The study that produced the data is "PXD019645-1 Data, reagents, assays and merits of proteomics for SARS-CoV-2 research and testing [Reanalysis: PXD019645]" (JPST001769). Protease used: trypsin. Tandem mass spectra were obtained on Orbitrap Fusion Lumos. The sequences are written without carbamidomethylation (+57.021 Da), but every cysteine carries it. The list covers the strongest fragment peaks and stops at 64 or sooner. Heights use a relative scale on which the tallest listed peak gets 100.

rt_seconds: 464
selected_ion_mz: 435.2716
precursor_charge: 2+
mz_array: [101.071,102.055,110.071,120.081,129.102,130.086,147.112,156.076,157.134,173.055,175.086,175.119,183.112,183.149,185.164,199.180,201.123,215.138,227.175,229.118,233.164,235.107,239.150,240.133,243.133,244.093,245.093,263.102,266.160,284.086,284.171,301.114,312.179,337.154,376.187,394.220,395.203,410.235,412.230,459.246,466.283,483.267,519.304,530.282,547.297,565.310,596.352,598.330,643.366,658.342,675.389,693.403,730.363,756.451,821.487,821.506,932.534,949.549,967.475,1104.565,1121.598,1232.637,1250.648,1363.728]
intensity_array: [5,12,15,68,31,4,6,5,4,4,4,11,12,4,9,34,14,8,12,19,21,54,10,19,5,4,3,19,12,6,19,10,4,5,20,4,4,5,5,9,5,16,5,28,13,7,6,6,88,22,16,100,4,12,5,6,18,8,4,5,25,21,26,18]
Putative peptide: IILAFHR, probability 99%
PTMs: none
Elemental formula: C42H68N12O8
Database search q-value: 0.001
Residues the ladder does not order: none
Fragment ions: Imm-H (110.071), Imm-F (120.081), y1 (175.119), a2 (199.180), b2 (227.175), y2 (312.179), y3 (459.246), y4 (530.282), y5 (643.366), y6 (756.451)